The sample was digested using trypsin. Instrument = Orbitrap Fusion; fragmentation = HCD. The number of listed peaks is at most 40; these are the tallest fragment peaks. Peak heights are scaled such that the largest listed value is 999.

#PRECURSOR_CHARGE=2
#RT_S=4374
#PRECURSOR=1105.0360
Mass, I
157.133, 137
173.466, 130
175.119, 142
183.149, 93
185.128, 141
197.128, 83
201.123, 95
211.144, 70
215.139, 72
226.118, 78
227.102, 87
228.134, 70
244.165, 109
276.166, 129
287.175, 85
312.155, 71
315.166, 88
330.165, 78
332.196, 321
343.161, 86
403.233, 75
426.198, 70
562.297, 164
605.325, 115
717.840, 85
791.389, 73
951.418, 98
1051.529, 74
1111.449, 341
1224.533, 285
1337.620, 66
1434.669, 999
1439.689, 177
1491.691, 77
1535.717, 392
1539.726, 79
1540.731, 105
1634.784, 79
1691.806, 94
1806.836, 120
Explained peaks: [(1434.669, "y_12+"), (1535.717, "y_13+"), (1111.449, "y_9+"), (332.196, "b_3+"), (1224.533, "y_10+"), (175.119, "y_1+"), (185.128, "b_2+"), (157.133, "a_2+"), (276.166, "y_2+"), (1806.836, "y_16+"), (605.325, "y_5+"), (951.418, "y_8+"), (201.123, "VT internal"), (183.149, "PI-CO internal"), (343.161, "AN[Deamidated]GV internal"), (717.840, "y_12++"), (1634.784, "y_14+"), (330.165, "ESL internal"), (403.233, "b_4+"), (791.389, "y_7+"), (312.155, "ESL-H2O internal"), (211.144, "PI internal"), (1337.620, "y_11+")]
Call: ALFAN[Deamidated]GVTPIIC[Carbamidomethyl]C[Carbamidomethyl]GESLETR, probability 99%
Molecular formula: C94H153N25O32S2; Precursor error: +0.9 ppm; Explained intensity: 71%; Bond coverage: 14 of 19; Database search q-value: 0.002; Precursor neutral mass: 2208.057 Da